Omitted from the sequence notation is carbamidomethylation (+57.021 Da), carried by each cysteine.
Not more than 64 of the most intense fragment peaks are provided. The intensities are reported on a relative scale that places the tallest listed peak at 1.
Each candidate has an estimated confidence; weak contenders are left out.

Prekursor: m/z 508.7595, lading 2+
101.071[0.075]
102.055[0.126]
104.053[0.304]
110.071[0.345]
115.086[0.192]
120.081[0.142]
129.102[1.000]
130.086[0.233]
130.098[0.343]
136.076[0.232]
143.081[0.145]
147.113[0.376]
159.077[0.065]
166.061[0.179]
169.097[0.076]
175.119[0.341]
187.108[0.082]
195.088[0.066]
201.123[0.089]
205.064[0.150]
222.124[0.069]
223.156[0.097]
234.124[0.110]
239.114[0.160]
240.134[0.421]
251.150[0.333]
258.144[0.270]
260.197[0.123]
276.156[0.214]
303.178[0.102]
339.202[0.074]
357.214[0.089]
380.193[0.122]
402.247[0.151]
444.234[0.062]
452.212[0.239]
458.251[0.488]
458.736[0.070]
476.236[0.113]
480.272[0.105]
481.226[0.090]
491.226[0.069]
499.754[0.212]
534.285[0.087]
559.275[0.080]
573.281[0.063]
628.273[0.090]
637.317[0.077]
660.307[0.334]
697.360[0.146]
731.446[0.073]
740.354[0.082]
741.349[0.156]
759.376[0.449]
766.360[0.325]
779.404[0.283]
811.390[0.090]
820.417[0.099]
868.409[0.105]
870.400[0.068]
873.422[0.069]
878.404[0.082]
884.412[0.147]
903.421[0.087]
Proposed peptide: LHEVFDEK
Chance of being right: 90%
Precursor mass error: +6.9 ppm
Share of listed intensity explained: 43%
Backbone bonds with an ion: 6 of 7
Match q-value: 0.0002
Stretches of unproven order: F5-D6
Explained peaks: imm. E 102.055; imm. H 110.071; imm. F 120.081; y1-H2O 129.102; y1-NH3 130.086; y1 147.113; a2 223.156; b4²⁺ 240.134; b2 251.150; y2-H2O 258.144; y2 276.156; b3 380.193; y7²⁺ 452.212; prec-H2O²⁺ 499.754; y5 637.317; b6 741.349; y6 766.360; b7 870.400; y7 903.421

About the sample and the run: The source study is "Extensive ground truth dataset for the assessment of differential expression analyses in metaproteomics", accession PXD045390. For digestion, trypsin was used. The instrument in this experiment was Orbitrap Exploris 480; ions were fragmented by HCD.